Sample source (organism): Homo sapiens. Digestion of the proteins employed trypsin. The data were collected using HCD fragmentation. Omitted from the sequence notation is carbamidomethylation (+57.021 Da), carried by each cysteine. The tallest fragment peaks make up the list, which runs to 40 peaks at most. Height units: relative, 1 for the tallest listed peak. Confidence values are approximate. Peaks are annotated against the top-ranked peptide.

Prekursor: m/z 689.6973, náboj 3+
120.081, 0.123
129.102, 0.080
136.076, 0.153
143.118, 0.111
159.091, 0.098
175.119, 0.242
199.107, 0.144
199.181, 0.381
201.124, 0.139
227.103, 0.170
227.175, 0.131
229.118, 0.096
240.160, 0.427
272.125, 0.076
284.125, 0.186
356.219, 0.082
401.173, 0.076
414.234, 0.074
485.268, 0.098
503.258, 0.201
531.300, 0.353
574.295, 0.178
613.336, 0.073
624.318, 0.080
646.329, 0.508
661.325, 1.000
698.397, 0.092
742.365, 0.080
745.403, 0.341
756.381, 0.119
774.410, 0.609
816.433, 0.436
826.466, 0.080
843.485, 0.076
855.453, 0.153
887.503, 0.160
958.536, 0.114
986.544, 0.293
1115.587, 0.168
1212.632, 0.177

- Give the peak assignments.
  175.119 (y1), 531.300 (y4), 646.329 (y5), 745.403 (y6), 816.433 (y7), 986.544 (y9), 1115.587 (y10), 1212.632 (y11), 227.175 (b2), 356.219 (b3), 485.268 (b4), 756.381 (b7), 855.453 (b8), 199.181 (a2), 199.107 (internal-PE-CO), 227.103 (internal-PE), 272.125 (internal-GVD), 284.125 (internal-PEG), 159.091 (immonium W)

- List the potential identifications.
  LIEEGVDVPEGLAVDWIGR, 99%

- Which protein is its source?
  Pro-epidermal growth factor (EGF, P01133), residues 549 to 567.

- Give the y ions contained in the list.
  y1, y4, y5, y6, y7, y9, y10 and y11.